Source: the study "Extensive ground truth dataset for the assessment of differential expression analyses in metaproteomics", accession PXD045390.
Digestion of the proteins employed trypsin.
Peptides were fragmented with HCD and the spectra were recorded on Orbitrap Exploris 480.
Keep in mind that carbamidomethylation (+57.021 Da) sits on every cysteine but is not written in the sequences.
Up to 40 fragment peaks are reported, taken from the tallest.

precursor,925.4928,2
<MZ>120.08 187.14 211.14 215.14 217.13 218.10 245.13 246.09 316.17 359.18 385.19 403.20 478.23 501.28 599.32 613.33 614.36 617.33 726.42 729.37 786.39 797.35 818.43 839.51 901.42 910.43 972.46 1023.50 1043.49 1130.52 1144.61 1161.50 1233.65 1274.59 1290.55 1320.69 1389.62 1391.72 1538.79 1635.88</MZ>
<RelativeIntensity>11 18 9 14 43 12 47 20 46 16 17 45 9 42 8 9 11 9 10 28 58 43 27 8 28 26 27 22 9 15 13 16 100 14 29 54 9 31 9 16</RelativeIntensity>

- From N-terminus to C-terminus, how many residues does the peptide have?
  Residues: 17.

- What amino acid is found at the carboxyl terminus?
  K, that is, lysine.

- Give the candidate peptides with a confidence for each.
  ITPFASPLLLGFDAMEK
How sure: confident

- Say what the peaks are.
  478.23,y4+
797.35,y7+
910.43,y8+
1233.65,y11+
1320.69,y12+
1391.72,y13+
1538.79,y14+
818.43,y15++
215.14,b2+
617.33,b6+
599.32,b6-H2O+
187.14,a2+
211.14,internal-PL
217.13,internal-PF-CO
245.13,internal-PF
316.17,internal-PFA
403.20,internal-PFAS
613.33,internal-PFASPL
120.08,imm(F)
Further peaks fit a co-eluting peptide: NMITGAAQMDGAILVCSAADGPMPQTR, charge 3, m/z 926.10; its peaks: b2+ 246.09, b3+ 359.18, y4+ 501.28, y6+ 729.37, y7+ 786.39, y8+ 901.42, y9+ 972.46, y10+ 1043.49, y11+ 1130.52, b12+ 1161.50, b13+ 1274.59, y12+ 1290.55, y13+ 1389.62